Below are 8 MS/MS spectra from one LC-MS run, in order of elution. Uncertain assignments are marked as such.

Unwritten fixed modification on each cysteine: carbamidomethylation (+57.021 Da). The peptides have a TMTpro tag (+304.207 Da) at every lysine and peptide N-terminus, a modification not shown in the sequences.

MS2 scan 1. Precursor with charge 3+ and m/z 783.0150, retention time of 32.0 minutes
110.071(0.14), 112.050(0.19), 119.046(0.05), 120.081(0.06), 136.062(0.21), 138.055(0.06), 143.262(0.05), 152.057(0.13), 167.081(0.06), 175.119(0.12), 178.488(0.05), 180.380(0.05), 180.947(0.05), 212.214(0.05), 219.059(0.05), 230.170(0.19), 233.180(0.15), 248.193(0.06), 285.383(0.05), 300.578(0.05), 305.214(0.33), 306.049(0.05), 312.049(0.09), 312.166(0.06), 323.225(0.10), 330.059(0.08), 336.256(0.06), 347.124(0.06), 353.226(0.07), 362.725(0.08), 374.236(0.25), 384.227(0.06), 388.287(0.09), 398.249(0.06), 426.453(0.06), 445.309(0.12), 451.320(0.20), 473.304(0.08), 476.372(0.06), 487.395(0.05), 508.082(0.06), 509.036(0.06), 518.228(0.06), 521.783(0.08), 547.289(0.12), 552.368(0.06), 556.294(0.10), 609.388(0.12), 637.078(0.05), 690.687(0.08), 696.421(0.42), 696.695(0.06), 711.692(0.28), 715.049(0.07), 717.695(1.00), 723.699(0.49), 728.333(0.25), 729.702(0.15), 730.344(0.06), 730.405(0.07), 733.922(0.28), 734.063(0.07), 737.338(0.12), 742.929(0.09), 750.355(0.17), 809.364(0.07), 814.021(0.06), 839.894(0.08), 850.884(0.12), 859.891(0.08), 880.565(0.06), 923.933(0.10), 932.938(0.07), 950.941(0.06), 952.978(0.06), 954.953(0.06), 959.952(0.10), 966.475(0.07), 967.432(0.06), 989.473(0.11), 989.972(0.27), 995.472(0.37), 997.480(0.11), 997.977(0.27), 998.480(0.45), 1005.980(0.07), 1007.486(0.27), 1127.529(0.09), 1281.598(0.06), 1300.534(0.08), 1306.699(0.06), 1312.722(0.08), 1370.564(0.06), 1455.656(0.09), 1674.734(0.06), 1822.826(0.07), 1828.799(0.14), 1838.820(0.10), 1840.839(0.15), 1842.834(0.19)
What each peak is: 451.320: y1, 552.368: y2, 609.388: y3, 696.421: y4, 1127.529: y8-H3PO4, 839.894: y12-H3PO4 2+, 473.304: b2-H3PO4, 556.294: b7-H3PO4 2+, 750.355: p-H3PO4 3+, 110.071: imm(H), 305.214: intact tag
Matches: {"S(+79.97)VHREESCS(+79.97)DSGTK": "70%", "S(+79.97)VHREESCSDS(+79.97)GTK": "5%", "SVHREES(+79.97)CS(+79.97)DSGTK": "5%", "S(+79.97)VHREES(+79.97)CSDSGTK": "5%"}

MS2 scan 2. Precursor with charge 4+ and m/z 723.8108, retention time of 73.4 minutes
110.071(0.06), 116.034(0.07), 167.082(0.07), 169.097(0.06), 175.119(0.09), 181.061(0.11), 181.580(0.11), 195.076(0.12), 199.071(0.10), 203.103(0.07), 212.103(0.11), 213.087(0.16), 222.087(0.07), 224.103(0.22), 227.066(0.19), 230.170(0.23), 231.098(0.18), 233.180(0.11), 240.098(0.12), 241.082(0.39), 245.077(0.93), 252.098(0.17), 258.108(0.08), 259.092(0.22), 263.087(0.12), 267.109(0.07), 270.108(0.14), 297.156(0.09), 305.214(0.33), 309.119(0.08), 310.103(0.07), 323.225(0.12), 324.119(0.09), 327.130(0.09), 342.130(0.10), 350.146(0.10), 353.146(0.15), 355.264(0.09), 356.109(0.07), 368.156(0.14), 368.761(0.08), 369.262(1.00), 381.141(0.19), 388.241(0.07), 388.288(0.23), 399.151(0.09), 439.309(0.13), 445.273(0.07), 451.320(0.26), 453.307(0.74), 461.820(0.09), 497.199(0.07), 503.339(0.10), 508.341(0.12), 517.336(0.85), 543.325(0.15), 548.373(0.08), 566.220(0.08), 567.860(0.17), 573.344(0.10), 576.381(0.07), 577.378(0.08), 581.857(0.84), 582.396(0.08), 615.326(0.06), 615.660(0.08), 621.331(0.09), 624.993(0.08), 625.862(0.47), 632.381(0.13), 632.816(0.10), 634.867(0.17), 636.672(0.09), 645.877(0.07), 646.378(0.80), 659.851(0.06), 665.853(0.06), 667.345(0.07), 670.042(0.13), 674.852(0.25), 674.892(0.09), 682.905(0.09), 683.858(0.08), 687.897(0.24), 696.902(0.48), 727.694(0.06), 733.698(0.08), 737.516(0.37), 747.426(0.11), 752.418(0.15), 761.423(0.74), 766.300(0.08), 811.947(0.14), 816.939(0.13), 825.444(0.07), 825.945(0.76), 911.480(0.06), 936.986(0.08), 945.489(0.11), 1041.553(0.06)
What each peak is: 263.087: y2, 737.516: b1, 369.262: b1 2+, 453.307: b3 2+, 517.336: b4 2+, 581.857: b5 2+, 646.378: b6 2+, 696.902: b7 2+, 761.423: b8 2+, 825.945: b9 2+, 116.034: y1-H2O, 245.077: y2-H2O, 573.344: b5-NH3 2+, 687.897: b7-H2O 2+, 752.418: b8-H2O 2+, 816.939: b9-H2O 2+, 911.480: b11-NH3 2+, 169.097: internal-PA, 203.103: internal-ET-CO, 213.087: internal-ET-H2O, 231.098: internal-ET, 240.098: internal-QE-H2O, 241.082: internal-EE-H2O, 258.108: internal-QE, 259.092: internal-EE, 297.156: internal-PAQ, 305.214: intact tag
Matches: {"KPAQEETEETSS(+79.97)QES(+79.97)AEED": "30%", "KPAQEETEETS(+79.97)SQES(+79.97)AEED": "20%", "KPAQEETEET(+79.97)SSQES(+79.97)AEED": "10%", "KPAQEETEETS(+79.97)S(+79.97)QESAEED": "10%"}

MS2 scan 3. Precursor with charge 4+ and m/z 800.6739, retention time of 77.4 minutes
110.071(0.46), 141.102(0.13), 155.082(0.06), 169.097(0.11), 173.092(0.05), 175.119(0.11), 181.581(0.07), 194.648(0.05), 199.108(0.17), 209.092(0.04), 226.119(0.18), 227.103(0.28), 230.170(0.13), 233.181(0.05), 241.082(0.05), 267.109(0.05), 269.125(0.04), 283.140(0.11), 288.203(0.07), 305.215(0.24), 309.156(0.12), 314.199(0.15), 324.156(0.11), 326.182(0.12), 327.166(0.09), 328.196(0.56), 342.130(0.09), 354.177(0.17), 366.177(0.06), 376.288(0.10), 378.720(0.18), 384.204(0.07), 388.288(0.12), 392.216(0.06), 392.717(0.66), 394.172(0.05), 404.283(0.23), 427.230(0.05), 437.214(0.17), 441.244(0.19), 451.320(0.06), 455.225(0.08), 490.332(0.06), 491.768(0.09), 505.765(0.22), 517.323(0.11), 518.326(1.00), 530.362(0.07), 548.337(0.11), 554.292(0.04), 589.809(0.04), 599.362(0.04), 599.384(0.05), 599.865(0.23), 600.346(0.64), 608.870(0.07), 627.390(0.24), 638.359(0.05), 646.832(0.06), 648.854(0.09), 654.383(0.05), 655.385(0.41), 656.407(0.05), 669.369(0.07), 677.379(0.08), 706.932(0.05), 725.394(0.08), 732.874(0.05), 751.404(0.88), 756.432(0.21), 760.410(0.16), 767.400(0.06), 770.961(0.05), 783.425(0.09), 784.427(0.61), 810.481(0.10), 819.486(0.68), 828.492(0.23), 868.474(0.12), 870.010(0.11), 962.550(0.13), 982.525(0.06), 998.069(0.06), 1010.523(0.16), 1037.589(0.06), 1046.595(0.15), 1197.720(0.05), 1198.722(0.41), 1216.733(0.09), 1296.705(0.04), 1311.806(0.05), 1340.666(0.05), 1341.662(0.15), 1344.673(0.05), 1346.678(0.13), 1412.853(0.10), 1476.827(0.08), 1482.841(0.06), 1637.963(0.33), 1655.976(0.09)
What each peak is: 175.119: y1, 288.203: y2, 600.346: y5, 1296.705: y8, 648.854: y8 2+, 868.474: y13 2+, 404.283: b1, 518.326: b2, 655.385: b3, 328.196: b3 2+, 784.427: b4, 392.717: b4 2+, 441.244: b5 2+, 1010.523: b6, 505.765: b6 2+, 554.292: b7 2+, 589.809: b8 2+, 646.832: b10 2+, 732.874: b12 2+, 669.369: y6-H3PO4, 1198.722: y8-H3PO4, 599.865: y8-H3PO4 2+, 1311.806: y9-H3PO4, 656.407: y9-H3PO4 2+, 1412.853: y10-H3PO4, 706.932: y10-H3PO4 2+, 770.961: y12-H3PO4 2+, 1637.963: y13-H3PO4, 819.486: y13-H3PO4 2+, 870.010: y14-H3PO4 2+, 962.550: y17-H3PO4 2+, 998.069: y18-H3PO4 2+, 1046.595: y19-H3PO4 2+, 638.359: b3-NH3, 767.400: b4-NH3, 384.204: b4-NH3 2+, 1346.678: b11-NH3, 376.288: a1, 490.332: a2, 627.390: a3, 756.432: a4, 982.525: a6, 141.102: internal-PA-CO, 155.082: internal-PG, 169.097: internal-PA, 173.092: internal-AT, 199.108: internal-TP, 209.092: internal-EP-H2O, 226.119: internal-PAG, 227.103: internal-EP, 267.109: internal-HE, 283.140: internal-PAGG, 324.156: internal-PEP, 327.166: internal-GATP, 354.177: internal-PAGGA, 455.225: internal-PAGGAT, 530.362: internal-PK, 110.071: imm(H), 305.215: intact tag
Matches: {"VNHEPEPAGGATPGATLPKS(+79.97)PSQLR": "99%"}
PTMs: phosphorylation on S20 | Monoisotopic mass: 3198.6684 Da | Backbone bonds with an ion: 14 of 24

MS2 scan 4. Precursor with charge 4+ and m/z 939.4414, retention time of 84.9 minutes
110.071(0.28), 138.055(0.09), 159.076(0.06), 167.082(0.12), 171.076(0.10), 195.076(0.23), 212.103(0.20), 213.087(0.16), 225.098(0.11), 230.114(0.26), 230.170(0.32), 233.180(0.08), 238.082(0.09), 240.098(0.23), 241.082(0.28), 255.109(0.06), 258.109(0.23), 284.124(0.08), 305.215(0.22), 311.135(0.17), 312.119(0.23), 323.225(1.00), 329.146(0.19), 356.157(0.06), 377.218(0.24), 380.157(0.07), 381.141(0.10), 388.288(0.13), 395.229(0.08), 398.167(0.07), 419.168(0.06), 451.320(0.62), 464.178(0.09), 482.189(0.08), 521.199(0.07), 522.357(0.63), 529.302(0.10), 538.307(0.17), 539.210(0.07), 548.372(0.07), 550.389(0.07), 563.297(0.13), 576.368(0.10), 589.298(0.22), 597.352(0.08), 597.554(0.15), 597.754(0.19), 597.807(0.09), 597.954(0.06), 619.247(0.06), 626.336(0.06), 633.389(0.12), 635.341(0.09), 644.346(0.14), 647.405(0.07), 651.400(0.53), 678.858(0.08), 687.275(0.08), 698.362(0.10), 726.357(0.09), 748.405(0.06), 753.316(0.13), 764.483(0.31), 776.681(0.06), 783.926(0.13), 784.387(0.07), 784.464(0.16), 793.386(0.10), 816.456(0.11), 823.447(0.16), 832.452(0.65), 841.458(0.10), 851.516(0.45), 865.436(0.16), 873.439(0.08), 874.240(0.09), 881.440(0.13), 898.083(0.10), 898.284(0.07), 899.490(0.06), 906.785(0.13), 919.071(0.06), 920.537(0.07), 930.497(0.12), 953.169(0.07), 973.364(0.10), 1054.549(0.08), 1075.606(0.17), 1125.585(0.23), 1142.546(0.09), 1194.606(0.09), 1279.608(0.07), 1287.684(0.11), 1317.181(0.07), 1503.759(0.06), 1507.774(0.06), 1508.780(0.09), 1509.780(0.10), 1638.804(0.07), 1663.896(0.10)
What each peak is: 451.320: y1, 522.357: y2, 651.400: y3, 764.483: y4, 851.516: y5, 1075.606: y7, 538.307: y7 2+, 1287.684: y9, 644.346: y9 2+, 784.387: y11 2+, 881.440: y13 2+, 633.389: y3-H2O, 920.537: y6-H2O, 529.302: y7-H2O 2+, 635.341: y9-H2O 2+, 678.858: y10-H3PO4 2+, 783.926: y12-H3PO4 2+, 1663.896: y13-H3PO4, 832.452: y13-H3PO4 2+, 687.275: internal-PPLS(+79.97)PD, 110.071: imm(H), 305.215: intact tag
Matches: {"QEASTGQS(+79.97)PEDHASLAPPLS(+79.97)PDHSSLEAK": "40%", "QEAS(+79.97)TGQSPEDHASLAPPLS(+79.97)PDHSSLEAK": "25%", "QEAST(+79.97)GQSPEDHASLAPPLS(+79.97)PDHSSLEAK": "15%", "QEASTGQSPEDHAS(+79.97)LAPPLS(+79.97)PDHSSLEAK": "10%"}

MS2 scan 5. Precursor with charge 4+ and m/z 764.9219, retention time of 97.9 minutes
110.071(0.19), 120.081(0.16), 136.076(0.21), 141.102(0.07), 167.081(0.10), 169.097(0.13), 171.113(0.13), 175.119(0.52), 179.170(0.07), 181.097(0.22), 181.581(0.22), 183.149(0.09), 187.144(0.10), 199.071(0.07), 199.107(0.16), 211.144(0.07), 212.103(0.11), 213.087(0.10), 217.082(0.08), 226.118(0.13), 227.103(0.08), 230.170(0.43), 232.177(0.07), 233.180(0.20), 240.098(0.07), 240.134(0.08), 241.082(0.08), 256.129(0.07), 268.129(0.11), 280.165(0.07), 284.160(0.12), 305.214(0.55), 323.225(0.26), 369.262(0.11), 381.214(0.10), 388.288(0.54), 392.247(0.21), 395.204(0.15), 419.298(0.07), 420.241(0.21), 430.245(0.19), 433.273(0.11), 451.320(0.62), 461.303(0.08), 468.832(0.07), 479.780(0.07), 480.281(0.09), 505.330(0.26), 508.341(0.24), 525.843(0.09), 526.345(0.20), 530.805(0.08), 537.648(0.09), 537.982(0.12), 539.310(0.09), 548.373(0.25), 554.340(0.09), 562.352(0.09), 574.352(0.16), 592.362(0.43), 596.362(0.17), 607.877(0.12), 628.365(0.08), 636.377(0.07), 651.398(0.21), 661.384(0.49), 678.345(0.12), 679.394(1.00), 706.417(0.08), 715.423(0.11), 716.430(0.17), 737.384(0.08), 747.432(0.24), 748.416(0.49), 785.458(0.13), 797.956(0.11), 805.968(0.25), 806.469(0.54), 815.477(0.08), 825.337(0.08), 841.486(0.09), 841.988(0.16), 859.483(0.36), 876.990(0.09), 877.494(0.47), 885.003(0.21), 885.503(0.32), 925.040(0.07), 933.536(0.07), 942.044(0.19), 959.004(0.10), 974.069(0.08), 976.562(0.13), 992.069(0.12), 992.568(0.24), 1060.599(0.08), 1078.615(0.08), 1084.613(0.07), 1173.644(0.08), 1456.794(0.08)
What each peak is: 175.119: y1, 392.247: b1, 505.330: b2, 592.362: b3, 679.394: b4, 877.494: b6, 976.562: b7, 596.362: y5-H3PO4, 636.377: y9-H3PO4 2+, 805.968: y12-H3PO4 2+, 841.486: y13-H3PO4 2+, 885.003: y14-H3PO4 2+, 992.069: y16-H3PO4 2+, 574.352: b3-H2O, 661.384: b4-H2O, 859.483: b6-H2O, 651.398: a4, 256.129: internal-SAP, 305.214: intact tag, 841.988: y13-H3PO4 2+ isotope, 885.503: y14-H3PO4 2+ isotope, 992.568: y16-H3PO4 2+ isotope
Matches: {"SLSSPTVTLSAPLEGAKDS(+79.97)PVRR": "99%"}
PTMs: phosphorylation on S19 | Monoisotopic mass: 3055.6564 Da | Backbone bonds with an ion: 7 of 22

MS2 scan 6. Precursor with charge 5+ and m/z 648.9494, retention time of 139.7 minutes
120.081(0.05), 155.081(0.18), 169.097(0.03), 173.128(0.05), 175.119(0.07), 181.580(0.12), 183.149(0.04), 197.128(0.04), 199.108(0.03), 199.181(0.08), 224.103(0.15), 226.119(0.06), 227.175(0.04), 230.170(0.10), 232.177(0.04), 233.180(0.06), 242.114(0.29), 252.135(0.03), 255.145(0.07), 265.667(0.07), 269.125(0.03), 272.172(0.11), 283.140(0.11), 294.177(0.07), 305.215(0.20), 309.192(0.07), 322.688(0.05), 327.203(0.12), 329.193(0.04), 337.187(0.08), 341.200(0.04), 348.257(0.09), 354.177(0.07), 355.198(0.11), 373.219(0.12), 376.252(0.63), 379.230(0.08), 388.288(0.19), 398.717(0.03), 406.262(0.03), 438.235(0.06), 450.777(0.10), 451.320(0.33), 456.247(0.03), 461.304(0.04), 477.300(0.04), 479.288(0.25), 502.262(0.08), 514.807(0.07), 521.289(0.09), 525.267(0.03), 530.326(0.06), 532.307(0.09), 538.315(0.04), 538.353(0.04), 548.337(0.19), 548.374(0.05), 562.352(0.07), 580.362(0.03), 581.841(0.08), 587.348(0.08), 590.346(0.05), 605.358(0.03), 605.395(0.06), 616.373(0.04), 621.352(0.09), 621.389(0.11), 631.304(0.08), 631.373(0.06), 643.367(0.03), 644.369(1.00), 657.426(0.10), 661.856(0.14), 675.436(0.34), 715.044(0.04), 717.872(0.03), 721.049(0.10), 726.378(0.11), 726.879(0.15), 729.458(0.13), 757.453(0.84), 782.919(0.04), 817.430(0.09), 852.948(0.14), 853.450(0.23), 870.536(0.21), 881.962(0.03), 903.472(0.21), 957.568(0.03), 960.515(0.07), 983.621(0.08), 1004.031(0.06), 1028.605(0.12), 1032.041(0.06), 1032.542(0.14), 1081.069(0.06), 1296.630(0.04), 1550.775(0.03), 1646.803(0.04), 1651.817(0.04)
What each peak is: 175.119: y1, 272.172: y2, 373.219: y3, 502.262: y4, 631.304: y5, 532.307: y6 2+, 581.841: y7 2+, 661.856: y8 2+, 726.378: y9 2+, 782.919: y10 2+, 376.252: b1, 530.326: b3, 587.348: b4, 644.369: b5, 757.453: b6, 870.536: b7, 983.621: b8, 255.145: y2-NH3, 817.430: y11-H3PO4 2+, 852.948: y12-H3PO4 2+, 903.472: y13-H3PO4 2+, 1032.041: y16-H3PO4 2+, 348.257: a1, 616.373: a5, 729.458: a6, 155.081: internal-PG, 199.108: internal-TP, 199.181: internal-LI-CO, 224.103: internal-PGS-H2O, 227.175: internal-LI, 242.114: internal-PGS, 269.125: internal-PGGG, 355.198: internal-LPGS, 456.247: internal-PGSLT, 562.352: internal-KE, 305.215: intact tag, 726.879: y9 2+ isotope, 853.450: y12-H3PO4 2+ isotope
Matches: {"APGGGLILPGSLTAS(+79.97)LECVKEETPR": "99%"}
PTMs: phosphorylation on S15 | Monoisotopic mass: 3239.7122 Da | Backbone bonds with an ion: 17 of 24

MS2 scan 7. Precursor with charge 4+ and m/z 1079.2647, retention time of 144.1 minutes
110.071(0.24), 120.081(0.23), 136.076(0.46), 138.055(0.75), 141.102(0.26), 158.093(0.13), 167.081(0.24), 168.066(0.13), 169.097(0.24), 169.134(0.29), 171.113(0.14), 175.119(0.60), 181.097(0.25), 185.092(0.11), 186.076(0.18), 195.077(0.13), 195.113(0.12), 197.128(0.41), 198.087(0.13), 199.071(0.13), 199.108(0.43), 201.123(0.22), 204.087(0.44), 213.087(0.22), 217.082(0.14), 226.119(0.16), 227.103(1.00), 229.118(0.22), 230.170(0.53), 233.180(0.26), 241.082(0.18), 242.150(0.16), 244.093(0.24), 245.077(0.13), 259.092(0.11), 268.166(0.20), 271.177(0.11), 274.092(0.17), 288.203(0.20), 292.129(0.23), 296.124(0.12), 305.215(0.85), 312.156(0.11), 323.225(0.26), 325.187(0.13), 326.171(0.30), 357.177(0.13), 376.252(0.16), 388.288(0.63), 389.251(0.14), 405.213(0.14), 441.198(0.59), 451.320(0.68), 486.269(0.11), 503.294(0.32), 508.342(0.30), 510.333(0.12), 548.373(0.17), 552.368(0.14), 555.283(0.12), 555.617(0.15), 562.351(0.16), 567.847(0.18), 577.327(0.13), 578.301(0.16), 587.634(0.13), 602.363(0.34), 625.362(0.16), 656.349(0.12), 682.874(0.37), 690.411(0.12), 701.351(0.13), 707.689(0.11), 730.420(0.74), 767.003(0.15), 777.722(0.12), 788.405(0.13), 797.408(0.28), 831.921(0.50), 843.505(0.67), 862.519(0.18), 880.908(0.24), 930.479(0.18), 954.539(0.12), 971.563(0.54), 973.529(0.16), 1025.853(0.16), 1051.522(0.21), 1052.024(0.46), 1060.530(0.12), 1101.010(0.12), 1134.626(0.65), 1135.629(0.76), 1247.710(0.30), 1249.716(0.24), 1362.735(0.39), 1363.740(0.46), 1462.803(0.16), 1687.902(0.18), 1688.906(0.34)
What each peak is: 175.119: y1, 288.203: y2, 389.251: y3, 503.294: y4, 602.363: y5, 730.420: y6, 843.505: y7, 971.563: y8, 1134.626: y9, 1247.710: y10, 1362.735: y11, 1687.902: y14, 158.093: y1-NH3, 271.177: y2-NH3, 486.269: y4-NH3, 954.539: y8-NH3, 510.333: b4-H3PO4 2+, 567.847: b5-H3PO4 2+, 1249.716: b6-H3PO4, 625.362: b6-H3PO4 2+, 682.874: b7-H3PO4 2+, 797.408: b10-H3PO4 2+, 880.908: b11-H3PO4 2+, 325.187: internal-PVQ, 326.171: internal-PEV, 357.177: internal-QDI, 405.213: internal-LYQ, 441.198: internal-PEVD, 136.076: imm(Y), 305.215: intact tag, 1135.629: y9 isotope, 1363.740: y11 isotope, 1688.906: y14 isotope
Matches: {"RKGS(+79.97)DDDGGDS(+79.97)PVQDIDTPEVDLYQLQVNTLR": "70%", "RKGS(+79.97)DDDGGDSPVQDIDT(+79.97)PEVDLYQLQVNTLR": "25%"}

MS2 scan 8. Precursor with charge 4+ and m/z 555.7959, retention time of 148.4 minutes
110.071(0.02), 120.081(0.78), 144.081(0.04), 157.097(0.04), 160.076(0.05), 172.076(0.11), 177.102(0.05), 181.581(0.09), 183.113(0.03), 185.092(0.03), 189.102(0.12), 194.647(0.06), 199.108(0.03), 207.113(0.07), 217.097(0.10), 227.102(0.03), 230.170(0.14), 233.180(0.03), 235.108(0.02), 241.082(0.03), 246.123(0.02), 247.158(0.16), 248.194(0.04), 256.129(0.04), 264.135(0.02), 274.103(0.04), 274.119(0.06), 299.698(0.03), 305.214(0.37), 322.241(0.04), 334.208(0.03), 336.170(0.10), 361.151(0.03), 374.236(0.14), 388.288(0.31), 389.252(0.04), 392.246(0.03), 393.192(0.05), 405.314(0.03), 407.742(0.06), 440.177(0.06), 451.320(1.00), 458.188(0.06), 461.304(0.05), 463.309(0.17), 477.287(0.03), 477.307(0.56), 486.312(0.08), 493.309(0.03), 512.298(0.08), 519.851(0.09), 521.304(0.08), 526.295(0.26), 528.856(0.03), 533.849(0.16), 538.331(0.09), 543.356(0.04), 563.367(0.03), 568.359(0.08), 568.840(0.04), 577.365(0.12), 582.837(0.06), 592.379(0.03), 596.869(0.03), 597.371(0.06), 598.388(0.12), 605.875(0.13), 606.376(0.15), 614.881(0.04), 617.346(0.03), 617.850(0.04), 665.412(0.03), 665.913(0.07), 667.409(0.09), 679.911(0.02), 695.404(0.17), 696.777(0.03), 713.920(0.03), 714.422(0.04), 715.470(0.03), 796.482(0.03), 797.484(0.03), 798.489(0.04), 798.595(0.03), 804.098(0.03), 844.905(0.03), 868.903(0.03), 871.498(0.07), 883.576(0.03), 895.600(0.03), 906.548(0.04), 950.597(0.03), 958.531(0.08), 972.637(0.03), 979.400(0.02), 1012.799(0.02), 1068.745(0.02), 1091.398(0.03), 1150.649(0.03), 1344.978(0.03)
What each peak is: 451.320: y1, 598.388: y2, 299.698: y2 2+, 526.295: b3 2+, 582.837: b4 2+, 667.409: y3-H3PO4, 334.208: y3-H3PO4 2+, 407.742: y4-H3PO4 2+, 871.498: y5-H3PO4, 958.531: y6-H3PO4, 521.304: b2-H3PO4, 477.307: b3-H3PO4 2+, 533.849: b4-H3PO4 2+, 577.365: b5-H3PO4 2+, 617.346: b5-H2O 2+, 605.875: b6-H3PO4 2+, 120.081: imm(F), 305.214: intact tag, 606.376: b6-H3PO4 2+ isotope
Matches: {"S(+79.97)FKLSGFS(+79.97)FK": "98%"}
PTMs: phosphorylation on S1 and phosphorylation on S8 | Monoisotopic mass: 2219.1614 Da | Backbone bonds with an ion: 4 of 9

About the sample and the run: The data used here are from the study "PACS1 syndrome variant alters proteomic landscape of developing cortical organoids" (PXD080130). This one is from Homo sapiens. Organoids were sonicated and digested with trypsin on S-Traps, then labelled in five TMTpro 16-plexes with a pooled reference channel. Peptides were split for high-pH reverse-phase fractionation (8 fractions) and Fe-NTA phosphopeptide enrichment (5 fractions), then analysed on an Orbitrap Fusion Lumos. Recorded for this sample: material: cortical organoids. The peptides come from proteins digested with trypsin. Which instrument and fragmentation? Orbitrap Fusion Lumos and HCD.